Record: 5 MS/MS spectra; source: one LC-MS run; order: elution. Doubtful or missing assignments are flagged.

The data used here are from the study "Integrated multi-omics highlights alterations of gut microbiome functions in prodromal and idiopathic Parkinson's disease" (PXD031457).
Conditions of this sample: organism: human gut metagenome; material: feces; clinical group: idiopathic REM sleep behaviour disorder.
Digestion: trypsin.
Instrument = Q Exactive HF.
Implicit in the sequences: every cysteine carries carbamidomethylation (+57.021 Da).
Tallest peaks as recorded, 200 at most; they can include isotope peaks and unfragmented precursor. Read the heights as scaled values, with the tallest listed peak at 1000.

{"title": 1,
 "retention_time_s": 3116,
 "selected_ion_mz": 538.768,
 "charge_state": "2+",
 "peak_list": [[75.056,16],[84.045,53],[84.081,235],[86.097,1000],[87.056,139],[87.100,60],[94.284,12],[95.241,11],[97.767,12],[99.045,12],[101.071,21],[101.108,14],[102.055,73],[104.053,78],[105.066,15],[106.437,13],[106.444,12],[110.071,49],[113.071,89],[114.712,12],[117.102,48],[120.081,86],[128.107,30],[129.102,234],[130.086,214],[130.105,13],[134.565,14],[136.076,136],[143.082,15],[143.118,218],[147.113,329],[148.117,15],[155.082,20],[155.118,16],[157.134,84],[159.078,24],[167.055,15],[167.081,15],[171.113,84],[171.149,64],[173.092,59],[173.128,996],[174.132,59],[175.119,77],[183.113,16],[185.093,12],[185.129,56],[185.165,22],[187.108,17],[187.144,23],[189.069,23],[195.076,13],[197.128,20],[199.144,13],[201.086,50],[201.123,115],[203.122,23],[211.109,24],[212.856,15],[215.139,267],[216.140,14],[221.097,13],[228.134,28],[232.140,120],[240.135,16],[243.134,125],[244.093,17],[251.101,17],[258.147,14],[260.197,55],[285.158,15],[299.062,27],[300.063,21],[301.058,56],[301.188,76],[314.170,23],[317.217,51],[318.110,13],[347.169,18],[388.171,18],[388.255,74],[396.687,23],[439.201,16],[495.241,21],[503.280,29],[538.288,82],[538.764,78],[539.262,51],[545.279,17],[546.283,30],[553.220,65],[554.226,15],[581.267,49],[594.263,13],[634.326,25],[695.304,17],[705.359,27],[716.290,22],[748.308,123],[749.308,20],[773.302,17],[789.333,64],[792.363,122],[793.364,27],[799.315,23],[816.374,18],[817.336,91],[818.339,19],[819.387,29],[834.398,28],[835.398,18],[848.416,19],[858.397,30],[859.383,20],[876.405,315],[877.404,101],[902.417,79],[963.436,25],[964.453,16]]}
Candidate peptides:
1. LEEAMDAGIK	near certain
Bonds covered: 9 of 9 | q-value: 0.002 | Residues the ladder does not order: none
Assignments: 84.05 = imm E-H2O, 84.08 = imm K-NH3, 86.10 = imm L/I, 87.10 = imm L/I isotope, 101.11 = imm K, 102.06 = imm E, 104.05 = imm M, 129.10 = y1-H2O, 130.09 = y1-NH3, 130.11 = y1-H2O isotope, 147.11 = y1, 148.12 = y1 isotope, 215.14 = a2, 216.14 = a2 isotope, 243.13 = b2, 244.09 = int(DAG), 260.20 = y2, 317.22 = y3, 318.11 = int(AMD), 388.26 = y4, 503.28 = y5, 538.76 = prec++, 539.26 = prec++ isotope, 634.33 = y6, 705.36 = y7, 817.34 = b8, 818.34 = b8 isotope, 834.40 = y8, 835.40 = y8 isotope, 963.44 = y9

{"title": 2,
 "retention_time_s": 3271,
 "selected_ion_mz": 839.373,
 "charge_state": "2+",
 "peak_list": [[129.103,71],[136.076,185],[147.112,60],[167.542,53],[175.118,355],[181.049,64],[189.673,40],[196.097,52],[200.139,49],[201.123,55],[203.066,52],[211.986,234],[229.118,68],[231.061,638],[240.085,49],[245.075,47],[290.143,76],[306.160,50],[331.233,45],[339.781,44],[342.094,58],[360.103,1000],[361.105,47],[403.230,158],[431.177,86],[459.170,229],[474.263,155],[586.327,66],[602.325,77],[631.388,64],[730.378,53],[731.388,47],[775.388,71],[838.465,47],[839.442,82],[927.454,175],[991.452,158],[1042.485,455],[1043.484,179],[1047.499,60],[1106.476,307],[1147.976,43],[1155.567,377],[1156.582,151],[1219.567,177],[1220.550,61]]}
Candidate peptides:
1. DDEVIDNM[Oxidation]QQALDR	near certain
Bonds covered: 11 of 13 | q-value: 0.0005 | Residues the ladder does not order: N7-M8
Assignments: 175.12 = y1, 201.12 = int(EV-CO), 203.07 = a2, 229.12 = int(EV), 231.06 = b2, 245.08 = int(DE), 290.14 = y2, 342.09 = b3-H2O, 360.10 = b3, 361.11 = b3 isotope, 403.23 = y3, 431.18 = a4, 459.17 = b4, 474.26 = y4, 602.33 = y5, 730.38 = y6, 927.45 = y8-CH4SO, 991.45 = y8, 1042.49 = y9-CH4SO, 1043.48 = y9-CH4SO isotope, 1106.48 = y9, 1155.57 = y10-CH4SO, 1219.57 = y10

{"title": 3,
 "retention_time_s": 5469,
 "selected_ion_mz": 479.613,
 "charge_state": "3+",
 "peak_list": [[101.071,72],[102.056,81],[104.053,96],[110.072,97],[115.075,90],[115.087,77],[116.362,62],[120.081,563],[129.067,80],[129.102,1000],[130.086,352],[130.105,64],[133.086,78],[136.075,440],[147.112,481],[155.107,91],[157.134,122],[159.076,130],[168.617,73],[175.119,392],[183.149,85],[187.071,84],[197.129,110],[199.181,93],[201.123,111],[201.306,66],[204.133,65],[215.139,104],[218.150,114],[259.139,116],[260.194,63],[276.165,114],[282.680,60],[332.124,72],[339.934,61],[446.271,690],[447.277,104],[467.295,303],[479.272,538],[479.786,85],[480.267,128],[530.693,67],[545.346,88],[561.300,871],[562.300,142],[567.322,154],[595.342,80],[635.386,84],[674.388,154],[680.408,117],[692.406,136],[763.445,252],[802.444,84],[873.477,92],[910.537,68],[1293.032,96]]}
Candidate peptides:
1. AGKPIPAGALDGITR	near certain
Bonds covered: 10 of 14 | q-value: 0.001 | Residues the ladder does not order: A1-G2, K3-I5, G12-I13
Assignments: 101.07 = a2, 120.08 = b3-H2O++, 129.07 = b2, 175.12 = y1, 197.13 = int(IT-H2O), 215.14 = int(IT), 259.14 = y2-NH3, 276.17 = y2, 282.68 = b6++, 446.27 = y4, 447.28 = y4 isotope, 467.30 = b5, 561.30 = y5, 562.30 = y5 isotope, 635.39 = b7, 674.39 = y6, 692.41 = b8, 763.45 = b9, 802.44 = y8, 873.48 = y9

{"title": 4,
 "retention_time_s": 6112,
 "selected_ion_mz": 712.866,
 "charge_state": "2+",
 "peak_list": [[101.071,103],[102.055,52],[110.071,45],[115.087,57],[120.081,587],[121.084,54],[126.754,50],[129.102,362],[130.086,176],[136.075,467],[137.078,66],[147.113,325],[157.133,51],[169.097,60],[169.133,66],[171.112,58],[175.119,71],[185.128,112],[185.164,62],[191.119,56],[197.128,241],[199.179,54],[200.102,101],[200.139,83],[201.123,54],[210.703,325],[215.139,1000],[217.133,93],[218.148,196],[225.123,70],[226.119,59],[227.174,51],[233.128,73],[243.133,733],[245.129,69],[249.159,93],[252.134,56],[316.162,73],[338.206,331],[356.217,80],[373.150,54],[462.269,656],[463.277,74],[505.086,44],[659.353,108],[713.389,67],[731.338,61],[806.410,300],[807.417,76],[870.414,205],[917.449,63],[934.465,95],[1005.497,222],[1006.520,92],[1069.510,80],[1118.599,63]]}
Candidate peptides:
1. ELLAQFNM[Oxidation]PFAK	near certain
Bonds covered: 6 of 11 | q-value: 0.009 | Residues the ladder does not order: E1-L2, A4-Q5, F6-M8, P9-F10
Assignments: 101.07 = imm Q, 102.06 = a1, 120.08 = imm F, 121.08 = imm F isotope, 129.10 = y1-H2O, 130.09 = y1-NH3, 147.11 = y1, 157.13 = int(LA-CO), 185.13 = int(LA), 199.18 = int(LL-CO), 200.10 = int(AQ), 200.14 = y2-H2O, 201.12 = y2-NH3, 215.14 = a2, 217.13 = int(PF-CO), 218.15 = y2, 225.12 = b2-H2O, 227.17 = int(LL), 243.13 = b2, 245.13 = int(PF), 316.16 = int(PFA), 338.21 = b3-H2O, 356.22 = b3, 462.27 = y4, 463.28 = y4 isotope, 659.35 = y6-CH4SO, 870.41 = y7, 1069.51 = y9, 1118.60 = y10-CH4SO

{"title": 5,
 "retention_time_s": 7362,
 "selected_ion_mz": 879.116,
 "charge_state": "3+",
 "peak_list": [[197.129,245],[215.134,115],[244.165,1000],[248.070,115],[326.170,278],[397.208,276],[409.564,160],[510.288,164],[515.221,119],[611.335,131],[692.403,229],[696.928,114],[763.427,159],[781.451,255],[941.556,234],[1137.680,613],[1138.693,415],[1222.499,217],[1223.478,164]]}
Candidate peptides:
1. EISCPSFSNAEYLPVEAITVAIPK	toss-up
Assignments: 197.13 = int(PV), 244.17 = y2, 248.07 = int(SC), 326.17 = int(PVE), 397.21 = int(PVEA), 510.29 = int(PVEAI), 763.43 = y14-NH3++, 941.56 = y9, 1137.68 = y11, 1138.69 = y11 isotope, 1222.50 = b11